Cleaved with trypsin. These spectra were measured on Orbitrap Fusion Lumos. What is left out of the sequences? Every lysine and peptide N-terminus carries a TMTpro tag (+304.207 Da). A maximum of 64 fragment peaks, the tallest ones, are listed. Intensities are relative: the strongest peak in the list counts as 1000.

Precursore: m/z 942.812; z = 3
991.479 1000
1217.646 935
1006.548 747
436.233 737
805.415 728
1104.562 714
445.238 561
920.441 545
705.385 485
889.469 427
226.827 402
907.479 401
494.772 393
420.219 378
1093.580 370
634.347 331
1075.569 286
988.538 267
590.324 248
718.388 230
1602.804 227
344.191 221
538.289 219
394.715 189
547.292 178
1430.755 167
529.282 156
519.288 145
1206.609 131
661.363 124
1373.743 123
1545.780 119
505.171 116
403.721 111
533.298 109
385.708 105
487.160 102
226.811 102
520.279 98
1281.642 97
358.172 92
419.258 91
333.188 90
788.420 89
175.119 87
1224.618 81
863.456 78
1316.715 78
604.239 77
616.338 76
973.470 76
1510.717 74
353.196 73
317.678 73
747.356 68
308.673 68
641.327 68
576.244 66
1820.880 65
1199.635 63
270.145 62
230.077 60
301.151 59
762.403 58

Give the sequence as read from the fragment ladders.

Precursor m/z = 942.812, charge = 3+, neutral mass = 2825.414 Da.

y series read C-terminus first; origin at water plus a proton (19.018):
y1 175.119: +156.101 = R
y3 333.188: +158.069 = perhaps A + S, or G + T (order unknown)
y4 420.219: +87.031 = S
y5 519.288: +99.069 = V
y6 590.324: +71.036 = A
y7 661.363: +71.039 = A
y8 718.388: +57.025 = G
y9 805.415: +87.027 = S
y10 920.441: +115.026 = D
y11 991.479: +71.038 = A
y12 1104.562: +113.083 = L/I
y13 1217.646: +113.084 = L/I
y14 1316.715: +99.069 = V
y15 1373.743: +57.028 = G
y16 1430.755: +57.012 = G
y17 1545.780: +115.025 = maybe D
y18 1602.804: +57.024 = G
y20 1820.880: +218.076 = perhaps A + M(+15.99), or M + S (order unknown)
Step from the final y ion to the whole peptide (MH+): 1005.54 = an open gap

b-ion ladder, read starting at the N-terminus, from a single proton (1.007):
b1 419.258: +418.251 = N with the terminal +304.21
b 533.298: +114.040 = maybe N, or G + G
b 634.347: +101.049 = T
b 705.385: +71.038 = A
b 907.479: +202.094 = perhaps A + M, or C + V, or T + T (order unknown)
b 1006.548: +99.069 = V
b 1093.580: +87.032 = S
b 1224.618: +131.038 = M
b 1281.642: +57.024 = G
b 1510.717: +229.075 = perhaps D + N (order unknown)

Partial sequence: N[114.040 Da]TA[202.094 Da]VSMG[115.025 Da]GGVLLADSGAAVS[158.069 Da]R. L is written for L/I.

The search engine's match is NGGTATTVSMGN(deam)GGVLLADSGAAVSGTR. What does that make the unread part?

GG weighs 114.043, for the gap of 114.040.
TT weighs 202.095, for the gap of 202.094.
N(deam) weighs 115.027, for the gap of 115.025.
GT weighs 158.069, for the gap of 158.069.
Whole peptide: calculated 2825.415 Da, measured 2825.414.

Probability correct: 0.98
Marked peaks: {"175.119": "y1", "333.188": "y3", "420.219": "y4", "519.288": "y5", "590.324": "y6", "661.363": "y7", "718.388": "y8", "805.415": "y9", "920.441": "y10", "991.479": "y11", "1104.562": "y12", "1217.646": "y13", "1316.715": "y14", "1373.743": "y15", "1430.755": "y16", "1545.780": "y17", "1602.804": "y18", "1820.880": "y20", "419.258": "b1", "533.298": "b3", "634.347": "b4", "705.385": "b5", "907.479": "b7", "1006.548": "b8", "1093.580": "b9", "1224.618": "b10", "1281.642": "b11", "1510.717": "b14", "973.470": "y11-H2O", "1199.635": "y13-H2O", "616.338": "b4-H2O", "788.420": "b6-H2O", "889.469": "b7-H2O", "988.538": "b8-H2O", "1075.569": "b9-H2O", "1206.609": "b10-H2O", "230.077": "GN(deam)G internal"}